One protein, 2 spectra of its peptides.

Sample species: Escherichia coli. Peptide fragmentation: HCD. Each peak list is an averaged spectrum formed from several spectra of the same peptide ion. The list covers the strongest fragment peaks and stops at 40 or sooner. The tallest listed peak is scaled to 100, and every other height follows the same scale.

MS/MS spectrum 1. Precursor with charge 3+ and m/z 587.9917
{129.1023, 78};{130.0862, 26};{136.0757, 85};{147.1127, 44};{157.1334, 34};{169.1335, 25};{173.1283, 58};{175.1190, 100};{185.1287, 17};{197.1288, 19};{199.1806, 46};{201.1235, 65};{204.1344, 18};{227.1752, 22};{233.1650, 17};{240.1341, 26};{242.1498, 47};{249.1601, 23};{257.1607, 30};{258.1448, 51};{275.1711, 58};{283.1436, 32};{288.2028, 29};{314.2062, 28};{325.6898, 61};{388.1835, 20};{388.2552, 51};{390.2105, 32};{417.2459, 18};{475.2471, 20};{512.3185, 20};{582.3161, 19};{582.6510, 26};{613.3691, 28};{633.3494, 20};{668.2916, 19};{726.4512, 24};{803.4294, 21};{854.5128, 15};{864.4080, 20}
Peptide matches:
1) RLLETLQEEGYVRR	0.99
What each peak is:
  136.0757 imm. Y
  175.1190 y1
  325.6898 y5^2
  390.2105 y6^2
  512.3185 b4
  582.3161 parent-NH3^3
  582.6510 parent-NH3^3+i
  613.3691 b5
  633.3494 y5-NH3
  726.4512 b6
  803.4294 y13^2
  854.5128 b7

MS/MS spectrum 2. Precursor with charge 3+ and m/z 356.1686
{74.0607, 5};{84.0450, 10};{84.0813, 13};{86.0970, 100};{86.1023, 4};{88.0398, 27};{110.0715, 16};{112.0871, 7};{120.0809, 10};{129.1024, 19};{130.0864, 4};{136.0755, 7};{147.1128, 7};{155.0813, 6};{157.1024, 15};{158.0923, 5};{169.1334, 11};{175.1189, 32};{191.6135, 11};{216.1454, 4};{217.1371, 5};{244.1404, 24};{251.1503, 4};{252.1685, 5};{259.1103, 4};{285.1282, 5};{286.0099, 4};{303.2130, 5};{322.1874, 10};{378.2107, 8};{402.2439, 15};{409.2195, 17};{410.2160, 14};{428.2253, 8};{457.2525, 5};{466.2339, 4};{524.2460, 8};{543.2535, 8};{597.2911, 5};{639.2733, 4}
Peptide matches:
1) RSPSDDSFR	0.99
What each peak is:
  88.0398 imm. D
  112.0871 imm. R-NH3
  120.0809 imm. F
  158.0923 y1-NH3
  175.1189 y1
  216.1454 a2
  244.1404 b2
  322.1874 y2
  409.2195 y3
  410.2160 b4-H2O
  428.2253 b4
  524.2460 y4
  543.2535 b5
  639.2733 y5

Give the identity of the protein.
DNA-binding transcriptional activator MhpR (mhpR, P77569).

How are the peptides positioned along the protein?
RLLETLQEEGYVRR (50-63), RSPSDDSFR (63-71).

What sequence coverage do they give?
covered=22; length=277 residues; coverage=8%